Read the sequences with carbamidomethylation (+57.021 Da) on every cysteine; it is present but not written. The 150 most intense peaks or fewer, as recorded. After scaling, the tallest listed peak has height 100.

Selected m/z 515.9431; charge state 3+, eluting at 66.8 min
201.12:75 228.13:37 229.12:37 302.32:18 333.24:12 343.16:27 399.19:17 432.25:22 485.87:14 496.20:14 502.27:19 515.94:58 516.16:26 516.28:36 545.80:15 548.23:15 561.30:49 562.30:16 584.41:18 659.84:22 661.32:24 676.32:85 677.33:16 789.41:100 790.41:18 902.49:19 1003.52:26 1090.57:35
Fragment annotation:
432.25,y3
561.30,y4
676.32,y5
789.41,y6
902.49,y7
502.27,y8(2+)
1090.57,y9
545.80,y9(2+)
659.84,y11(2+)
228.13,b2
343.16,b3
515.94,prec(3+)
201.12,int. IS
229.12,int. DI
516.28,prec(3+) iso1
562.30,y4 iso1
677.33,y5 iso1
790.41,y6 iso1
Leading candidate: GK(+42.01)DISTILDEERK (high)
Modifications: acetylation on K2; Calculated mass: 1544.8046 Da; Precursor mass error: +1.9 ppm; Bonds covered: 9 of 12; Protein match: Remodeling and spacing factor 1 (RSF1, Q96T23); Protein positions: 1060-1072; Stretches of unproven order: G1-K2, E11-K13

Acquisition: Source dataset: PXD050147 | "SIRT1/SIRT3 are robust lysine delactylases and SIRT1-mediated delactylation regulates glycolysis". Organism of origin: Homo sapiens. Digestion protease: trypsin. Measured on Q Exactive HF (HCD).